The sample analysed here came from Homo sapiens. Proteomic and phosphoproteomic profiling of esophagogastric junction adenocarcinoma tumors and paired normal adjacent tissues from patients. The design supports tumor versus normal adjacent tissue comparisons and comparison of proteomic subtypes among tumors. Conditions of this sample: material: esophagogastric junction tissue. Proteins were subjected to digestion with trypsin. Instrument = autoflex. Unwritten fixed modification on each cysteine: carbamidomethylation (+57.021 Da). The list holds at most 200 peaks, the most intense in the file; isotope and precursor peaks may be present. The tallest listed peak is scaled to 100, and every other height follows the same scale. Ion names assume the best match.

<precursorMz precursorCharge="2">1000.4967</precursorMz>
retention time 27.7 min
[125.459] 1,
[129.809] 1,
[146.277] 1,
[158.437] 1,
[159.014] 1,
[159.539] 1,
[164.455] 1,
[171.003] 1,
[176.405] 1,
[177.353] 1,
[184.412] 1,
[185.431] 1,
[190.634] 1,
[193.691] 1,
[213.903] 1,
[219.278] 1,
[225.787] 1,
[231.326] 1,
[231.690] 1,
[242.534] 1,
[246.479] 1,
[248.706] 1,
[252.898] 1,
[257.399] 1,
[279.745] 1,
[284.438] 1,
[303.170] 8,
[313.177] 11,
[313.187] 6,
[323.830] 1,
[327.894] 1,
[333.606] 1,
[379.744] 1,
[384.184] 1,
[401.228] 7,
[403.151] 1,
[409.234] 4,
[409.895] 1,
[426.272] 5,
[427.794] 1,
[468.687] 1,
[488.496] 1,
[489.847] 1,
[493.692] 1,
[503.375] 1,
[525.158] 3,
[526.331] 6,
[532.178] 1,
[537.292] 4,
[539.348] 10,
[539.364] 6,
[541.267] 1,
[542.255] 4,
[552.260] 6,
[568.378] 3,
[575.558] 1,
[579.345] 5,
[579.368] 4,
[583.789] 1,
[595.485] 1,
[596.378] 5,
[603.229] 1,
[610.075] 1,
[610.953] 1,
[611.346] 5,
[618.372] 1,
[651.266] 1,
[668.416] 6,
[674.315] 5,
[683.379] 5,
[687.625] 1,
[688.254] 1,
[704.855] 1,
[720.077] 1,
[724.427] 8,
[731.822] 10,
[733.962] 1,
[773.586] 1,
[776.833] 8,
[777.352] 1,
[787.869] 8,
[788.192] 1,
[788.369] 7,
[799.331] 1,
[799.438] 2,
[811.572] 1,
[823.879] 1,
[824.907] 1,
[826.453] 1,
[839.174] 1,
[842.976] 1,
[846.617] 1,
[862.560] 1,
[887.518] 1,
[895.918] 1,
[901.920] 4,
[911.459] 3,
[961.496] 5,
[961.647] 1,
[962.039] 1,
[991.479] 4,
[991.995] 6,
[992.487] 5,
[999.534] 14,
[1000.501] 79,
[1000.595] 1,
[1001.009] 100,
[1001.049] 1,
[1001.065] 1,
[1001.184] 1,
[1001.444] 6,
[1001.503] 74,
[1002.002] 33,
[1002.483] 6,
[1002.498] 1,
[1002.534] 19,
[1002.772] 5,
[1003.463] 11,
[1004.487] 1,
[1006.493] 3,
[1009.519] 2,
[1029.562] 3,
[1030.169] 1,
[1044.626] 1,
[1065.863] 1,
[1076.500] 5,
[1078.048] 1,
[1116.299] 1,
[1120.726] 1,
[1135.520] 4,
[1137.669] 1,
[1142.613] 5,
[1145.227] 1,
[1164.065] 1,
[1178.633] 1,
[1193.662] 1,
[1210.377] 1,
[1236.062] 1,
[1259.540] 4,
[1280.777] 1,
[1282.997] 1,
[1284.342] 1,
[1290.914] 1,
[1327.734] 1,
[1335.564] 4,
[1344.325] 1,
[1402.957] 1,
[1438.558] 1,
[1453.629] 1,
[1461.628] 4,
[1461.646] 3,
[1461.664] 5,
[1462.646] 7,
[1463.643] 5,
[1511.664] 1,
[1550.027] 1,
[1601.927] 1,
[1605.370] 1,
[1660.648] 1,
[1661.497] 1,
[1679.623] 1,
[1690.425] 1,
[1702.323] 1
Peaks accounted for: b_3+ at 313.187; b_4+ at 426.272; b_5+ at 539.348; a_6+ at 568.378; b_6-NH3+ at 579.345; b_6+ at 596.378; b_8+ at 724.427; y_15++ at 787.869; y_15++ iso1 at 788.369; parent-H2O++ at 991.479; parent-NH3++ at 991.995; parent++ at 1000.501; parent++ iso1 at 1001.009; y_11-NH3+ at 1259.540; y_14+ at 1461.646
Candidates, best first:
  AQLLIGAGNSSQSTHMTQR (prob. 0.90)
Formula: C81H138N28O29S
Error: -5.8 ppm
Backbone bonds with an ion: 5 of 18
Residues whose order the peaks leave open: A1-L3, A7-G8, N9-R19